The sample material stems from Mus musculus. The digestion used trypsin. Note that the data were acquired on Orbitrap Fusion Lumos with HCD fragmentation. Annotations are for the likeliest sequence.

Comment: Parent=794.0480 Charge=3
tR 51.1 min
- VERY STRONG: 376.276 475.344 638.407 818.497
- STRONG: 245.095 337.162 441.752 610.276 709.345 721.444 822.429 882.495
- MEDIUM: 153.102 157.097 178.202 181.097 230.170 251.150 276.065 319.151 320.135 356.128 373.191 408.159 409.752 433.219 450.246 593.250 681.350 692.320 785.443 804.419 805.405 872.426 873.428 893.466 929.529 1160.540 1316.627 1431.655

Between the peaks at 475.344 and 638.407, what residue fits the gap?
Observed 163.063, residue mass 163.063, matched to tyrosine (Y).

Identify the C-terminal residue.
It is lysine (K).

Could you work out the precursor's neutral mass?
By the relation M = (m/z − 1.00728) × 3, M is 2379.122 Da.

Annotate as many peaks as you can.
{"y1": 376.276, "y2": 475.344, "y3": 638.407, "y4": 785.443, "y5": 882.495, "y5^2": 441.752, "b3": 337.162, "b4": 450.246, "b5": 610.276, "b6": 709.345, "b7": 822.429, "b8": 893.466, "y4-64": 721.444, "y5-64": 818.497, "y5-64^2": 409.752, "b3-18": 319.151, "b3-17": 320.135, "b4-17": 433.219, "b5-17": 593.250, "b6-17": 692.320, "b7-18": 804.419, "b7-17": 805.405, "a6": 681.350, "int PM(+15.99)": 245.095, "int HL": 251.150, "int C(+57.02)D": 276.065, "int LC(+57.02)V": 373.191, "int PM(+15.99)Y": 408.159, "intact tag": 230.170}

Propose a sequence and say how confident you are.
1. QAHLC(+57.02)VLASNC(+57.02)DEPM(+15.99)YVK(+229.16) 99%

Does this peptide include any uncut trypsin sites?
None.

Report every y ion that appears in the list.
y1, y2, y3, y4 and y5.